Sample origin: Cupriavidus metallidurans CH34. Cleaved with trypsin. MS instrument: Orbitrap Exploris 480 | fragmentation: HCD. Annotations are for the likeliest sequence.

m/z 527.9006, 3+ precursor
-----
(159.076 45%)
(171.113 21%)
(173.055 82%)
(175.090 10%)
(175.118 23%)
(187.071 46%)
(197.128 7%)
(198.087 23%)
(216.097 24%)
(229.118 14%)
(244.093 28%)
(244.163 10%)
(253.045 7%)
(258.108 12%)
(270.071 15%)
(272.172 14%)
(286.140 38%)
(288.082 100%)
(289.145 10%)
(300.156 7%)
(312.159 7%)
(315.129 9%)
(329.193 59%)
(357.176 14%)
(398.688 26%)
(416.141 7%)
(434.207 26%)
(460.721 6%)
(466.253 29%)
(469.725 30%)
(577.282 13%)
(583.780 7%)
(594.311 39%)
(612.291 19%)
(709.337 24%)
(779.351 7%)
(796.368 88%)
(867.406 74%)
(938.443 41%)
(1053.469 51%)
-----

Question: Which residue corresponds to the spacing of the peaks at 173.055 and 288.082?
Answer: A residue mass of 115.027, that of aspartate (D), matches the observed gap of 115.027.

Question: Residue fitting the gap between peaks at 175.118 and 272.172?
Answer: The match is proline (P): gap 97.054, residue mass 97.053.

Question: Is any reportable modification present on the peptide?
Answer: The answer is no.

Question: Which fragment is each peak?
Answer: b3 288.082, y7 796.368, b2 173.055, y8 867.406, y3 329.193, y10 1053.469, int(DA) 187.071, int(AS) 159.076, y9 938.443, y5 594.311, int(GLD) 286.140, y9++ 469.725, y4 466.253, int(DQ) 244.093, y7++ 398.688, y8++ 434.207, y6 709.337, int(DQ-CO) 216.097, y1 175.118, int(GL) 171.113, y12++ 612.291, b3-H2O 270.071, int(DAGL) 357.176, y2 272.172, int(LD) 229.118, y5-NH3 577.282, int(DAA) 258.108, y5-NH3++ 289.145, y11++ 583.780, b5 416.141, int(LDA) 300.156, y9-H2O++ 460.721

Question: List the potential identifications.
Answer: DGDAGLDAASDQHGPR
Chance of being right: 99%

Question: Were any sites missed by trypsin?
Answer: No site was missed.

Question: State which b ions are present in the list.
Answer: b2, b3 and b5.

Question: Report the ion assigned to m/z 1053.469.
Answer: Peak m/z 1053.469 -> y10: the last 10 residues (DAASDQHGPR), charge 1+.